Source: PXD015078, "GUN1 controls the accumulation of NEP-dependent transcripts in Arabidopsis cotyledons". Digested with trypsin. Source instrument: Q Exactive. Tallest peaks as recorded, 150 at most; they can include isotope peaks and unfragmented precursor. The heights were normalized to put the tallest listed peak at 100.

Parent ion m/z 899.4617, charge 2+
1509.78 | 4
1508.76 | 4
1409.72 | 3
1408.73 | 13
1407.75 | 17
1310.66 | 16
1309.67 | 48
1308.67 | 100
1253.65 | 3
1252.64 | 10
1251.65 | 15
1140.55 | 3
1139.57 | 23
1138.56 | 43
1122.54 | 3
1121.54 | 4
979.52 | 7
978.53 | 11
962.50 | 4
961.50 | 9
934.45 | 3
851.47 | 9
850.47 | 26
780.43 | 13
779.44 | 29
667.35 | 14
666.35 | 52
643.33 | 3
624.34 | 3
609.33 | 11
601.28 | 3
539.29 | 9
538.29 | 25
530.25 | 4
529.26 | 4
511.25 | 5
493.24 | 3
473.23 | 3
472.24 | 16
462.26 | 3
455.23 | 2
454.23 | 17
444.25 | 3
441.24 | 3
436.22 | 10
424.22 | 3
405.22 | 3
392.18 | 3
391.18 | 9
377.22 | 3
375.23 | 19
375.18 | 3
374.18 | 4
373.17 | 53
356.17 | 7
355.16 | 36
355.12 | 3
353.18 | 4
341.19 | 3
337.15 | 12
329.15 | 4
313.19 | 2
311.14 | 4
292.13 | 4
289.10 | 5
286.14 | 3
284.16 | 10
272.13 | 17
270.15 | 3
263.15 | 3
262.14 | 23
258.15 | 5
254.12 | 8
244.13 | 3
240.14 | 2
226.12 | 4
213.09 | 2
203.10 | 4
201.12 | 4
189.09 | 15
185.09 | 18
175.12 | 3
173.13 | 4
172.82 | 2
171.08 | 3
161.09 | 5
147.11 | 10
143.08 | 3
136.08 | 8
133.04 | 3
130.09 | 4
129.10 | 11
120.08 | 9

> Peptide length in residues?
Its length is 17 residues.

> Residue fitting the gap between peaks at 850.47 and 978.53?
Here the gap is 128.06, a match for glutamine (Q) with its residue mass of 128.06.

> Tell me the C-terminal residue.
K = lysine.

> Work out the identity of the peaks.
ion	m/z
y1 +K	147.11
y2 +D	262.14
y3 +L	375.23
y4 +Y	538.29
y5 +A	609.33
y6 +G	666.35
y7 +L	779.44
y8 +A	850.47
y9 +Q	978.53
y10 +C(cam)	1138.56
y11 +L	1251.65
y12 +G	1308.67
y13 +V	1407.75
b2 +ST	189.09
b4 +TT	391.18
y1-H2O	129.10
y1-NH3	130.09
y2-H2O	244.13
y9-NH3	961.50
y10-NH3	1121.54
b2-H2O	171.08
b3-H2O	272.13
b4-H2O	373.17
b5-H2O	472.24
b6-H2O	529.26
a2	161.09
internal-TV-CO	173.13
internal-TT-H2O	185.09
internal-TV	201.12
internal-TT	203.10
internal-TVG	258.15
internal-C(cam)Q	289.10
internal-GAY	292.13
internal-QAL	313.19
internal-YLD	392.18
internal-LGAY	405.22
imm C(cam)	133.04
imm Y	136.08
y2 isotope	263.15
b4-H2O isotope	374.18
y4 isotope	539.29
y6 isotope	667.35
y7 isotope	780.43
y8 isotope	851.47
y9-NH3 isotope	962.50
y9 isotope	979.52
y10-NH3 isotope	1122.54
y10 isotope	1139.57
y11 isotope	1252.64
y11 2nd isotope	1253.65
y12 isotope	1309.67
y12 2nd isotope	1310.66

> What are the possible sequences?
- STTTVGLC(cam)QALGAYLDK (near certain, 99%)